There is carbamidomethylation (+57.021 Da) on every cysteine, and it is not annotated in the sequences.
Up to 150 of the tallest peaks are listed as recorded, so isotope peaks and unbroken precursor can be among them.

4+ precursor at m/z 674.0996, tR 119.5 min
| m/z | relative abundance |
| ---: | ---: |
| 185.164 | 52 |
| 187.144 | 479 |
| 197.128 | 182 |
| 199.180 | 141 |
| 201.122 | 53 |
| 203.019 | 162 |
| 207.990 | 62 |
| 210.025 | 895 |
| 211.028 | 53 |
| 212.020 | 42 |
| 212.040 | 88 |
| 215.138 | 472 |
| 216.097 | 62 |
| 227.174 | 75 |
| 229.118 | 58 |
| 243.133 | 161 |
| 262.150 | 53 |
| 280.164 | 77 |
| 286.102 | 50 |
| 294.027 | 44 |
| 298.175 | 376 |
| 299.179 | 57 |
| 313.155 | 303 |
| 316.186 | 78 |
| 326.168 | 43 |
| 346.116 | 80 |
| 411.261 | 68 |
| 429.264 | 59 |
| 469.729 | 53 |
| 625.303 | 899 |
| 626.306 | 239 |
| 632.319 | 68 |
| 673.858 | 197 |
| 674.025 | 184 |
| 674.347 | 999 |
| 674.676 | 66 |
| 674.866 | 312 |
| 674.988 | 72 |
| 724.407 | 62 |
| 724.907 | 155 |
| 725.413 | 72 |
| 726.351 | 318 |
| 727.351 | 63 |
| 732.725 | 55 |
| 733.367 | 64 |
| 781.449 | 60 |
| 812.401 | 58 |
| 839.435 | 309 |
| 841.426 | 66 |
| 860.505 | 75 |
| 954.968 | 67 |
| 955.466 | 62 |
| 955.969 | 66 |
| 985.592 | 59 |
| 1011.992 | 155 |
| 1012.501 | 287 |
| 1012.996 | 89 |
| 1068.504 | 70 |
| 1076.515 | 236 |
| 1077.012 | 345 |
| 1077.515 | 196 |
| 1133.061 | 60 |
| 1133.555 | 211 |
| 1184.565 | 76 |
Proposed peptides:
1) ITTLIENGDLERAADLELTPEHSR, highly likely
Theoretical neutral mass: 2692.3668 Da
Error: +0.9 ppm
Bonds covered: 11 of 23
Taxon: Pseudomonas aeruginosa
Measured neutral mass: 2692.369 Da
Peak labels: 262.15 = y2 | 625.30 = y5 | 313.16 = y5^2+ | 726.35 = y6 | 839.44 = y7 | 812.40 = y14^2+ | 954.97 = y17^2+ | 1011.99 = y18^2+ | 1076.52 = y19^2+ | 1133.06 = y20^2+ | 215.14 = b2 | 316.19 = b3 | 429.26 = b4 | 197.13 = b2-18 | 298.18 = b3-18 | 411.26 = b4-18 | 187.14 = a2 | 199.18 = int LI-28 | 201.12 = int DL-28 | 227.17 = int LI | 229.12 = int DL | 243.13 = int IE | 299.18 = b3-18 isotope | 626.31 = y5 isotope | 727.35 = y6 isotope | 955.47 = y17^2+ isotope | 955.97 = y17^2+ 2nd isotope | 1012.50 = y18^2+ isotope | 1013.00 = y18^2+ 2nd isotope | 1077.01 = y19^2+ isotope | 1077.52 = y19^2+ 2nd isotope

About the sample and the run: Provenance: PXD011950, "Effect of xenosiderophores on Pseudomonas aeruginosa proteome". The sample comes from Pseudomonas aeruginosa PAO1. Sample conditions: strain: PAO1; material: cell lysate; medium: iron-starvation medium. The proteins were cleaved with trypsin. The data come from Q Exactive.